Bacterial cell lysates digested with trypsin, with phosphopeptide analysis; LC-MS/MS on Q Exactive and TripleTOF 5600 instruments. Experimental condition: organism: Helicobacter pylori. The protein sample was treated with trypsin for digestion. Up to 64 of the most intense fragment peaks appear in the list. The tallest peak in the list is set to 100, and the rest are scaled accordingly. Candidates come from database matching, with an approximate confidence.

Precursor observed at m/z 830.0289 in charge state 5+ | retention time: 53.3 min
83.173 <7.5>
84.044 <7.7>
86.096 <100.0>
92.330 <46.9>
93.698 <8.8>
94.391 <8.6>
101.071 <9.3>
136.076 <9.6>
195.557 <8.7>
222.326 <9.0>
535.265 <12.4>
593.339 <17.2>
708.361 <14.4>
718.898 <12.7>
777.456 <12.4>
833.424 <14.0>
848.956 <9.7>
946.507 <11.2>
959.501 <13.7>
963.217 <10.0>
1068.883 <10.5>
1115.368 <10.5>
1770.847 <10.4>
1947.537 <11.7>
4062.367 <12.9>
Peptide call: [iTRAQ4plex]-FAGDLGQLVAGQIMQSPAGQTQQGQALAATANGIDSNTK[iTRAQ4plex] 0.60
Peak annotations:
83.173 <7.5> ?
84.044 <7.7> immonium Q-NH3
86.096 <100.0> immonium L/I
92.330 <46.9> ?
93.698 <8.8> ?
94.391 <8.6> ?
101.071 <9.3> immonium Q
136.076 <9.6> ?
195.557 <8.7> ?
222.326 <9.0> ?
535.265 <12.4> b4
593.339 <17.2> y4
708.361 <14.4> y5
718.898 <12.7> ?
777.456 <12.4> ?
833.424 <14.0> b7
848.956 <9.7> ?
946.507 <11.2> b8
959.501 <13.7> ?
963.217 <10.0> ?
1068.883 <10.5> ?
1115.368 <10.5> ?
1770.847 <10.4> ?
1947.537 <11.7> ?
4062.367 <12.9> ?